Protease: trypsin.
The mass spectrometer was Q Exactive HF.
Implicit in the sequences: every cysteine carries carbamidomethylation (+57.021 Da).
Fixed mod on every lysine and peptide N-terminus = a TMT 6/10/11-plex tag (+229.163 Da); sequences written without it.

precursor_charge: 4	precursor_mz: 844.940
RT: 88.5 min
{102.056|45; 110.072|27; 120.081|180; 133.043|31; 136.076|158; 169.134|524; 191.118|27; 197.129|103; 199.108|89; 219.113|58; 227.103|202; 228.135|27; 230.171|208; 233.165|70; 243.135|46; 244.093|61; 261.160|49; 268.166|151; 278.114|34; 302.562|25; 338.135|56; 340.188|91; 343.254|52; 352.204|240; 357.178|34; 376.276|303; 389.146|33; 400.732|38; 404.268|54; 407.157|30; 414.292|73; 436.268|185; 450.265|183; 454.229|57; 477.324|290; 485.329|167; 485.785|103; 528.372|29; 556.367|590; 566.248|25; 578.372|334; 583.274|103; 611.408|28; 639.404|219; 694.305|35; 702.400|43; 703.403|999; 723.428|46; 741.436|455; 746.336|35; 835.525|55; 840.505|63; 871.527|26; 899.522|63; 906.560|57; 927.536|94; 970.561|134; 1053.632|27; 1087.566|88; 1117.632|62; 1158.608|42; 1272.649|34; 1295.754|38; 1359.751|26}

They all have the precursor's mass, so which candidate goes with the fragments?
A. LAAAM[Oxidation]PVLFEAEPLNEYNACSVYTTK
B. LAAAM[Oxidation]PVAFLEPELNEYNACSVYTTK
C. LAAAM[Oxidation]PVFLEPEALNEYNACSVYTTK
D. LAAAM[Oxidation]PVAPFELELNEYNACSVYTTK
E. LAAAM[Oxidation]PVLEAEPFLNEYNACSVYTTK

B = LAAAM[Oxidation]PVAFLEPELNEYNACSVYTTK. b and y ions that find a matching peak: 16 for A, 18 for B, 15 for C, 16 for D and 15 for E.

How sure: almost certain
Fragment annotation:
m/z 102.056: E immonium
m/z 120.081: F immonium
m/z 133.043: C(cam) immonium
m/z 136.076: Y immonium
m/z 169.134: int(PV-CO)
m/z 191.118: int(AF-CO)
m/z 197.129: int(PV)
m/z 199.108: int(EP-CO)
m/z 219.113: int(AF)
m/z 227.103: int(EP)
m/z 228.135: int(LN)
m/z 230.171: tag ion
m/z 233.165: int(FL-CO)
m/z 243.135: int(LE)
m/z 244.093: int(NE)
m/z 261.160: int(FL)
m/z 268.166: int(PVA)
m/z 278.114: int(YN)
m/z 340.188: int(LEP)
m/z 343.254: b1
m/z 357.178: int(ELN)
m/z 376.276: y1
m/z 389.146: int(NEY-H2O)
m/z 407.157: int(NEY)
m/z 414.292: b2
m/z 454.229: int(PELN)
m/z 477.324: y2
m/z 485.329: b3
m/z 528.372: a4
m/z 556.367: b4
m/z 578.372: y3
m/z 583.274: int(PELNE)
m/z 639.404: b5-CH4SO
m/z 703.403: b5
m/z 723.428: y4-H2O
m/z 741.436: y4
m/z 746.336: int(PELNEY)
m/z 835.525: b7-CH4SO
m/z 840.505: y5
m/z 871.527: a7
m/z 899.522: b7
m/z 906.560: b8-CH4SO
m/z 927.536: y6
m/z 970.561: b8
m/z 1053.632: b9-CH4SO
m/z 1087.566: y7
m/z 1117.632: b9
m/z 1158.608: y8
m/z 1272.649: y9
m/z 1295.754: b11-CH4SO
m/z 1359.751: b11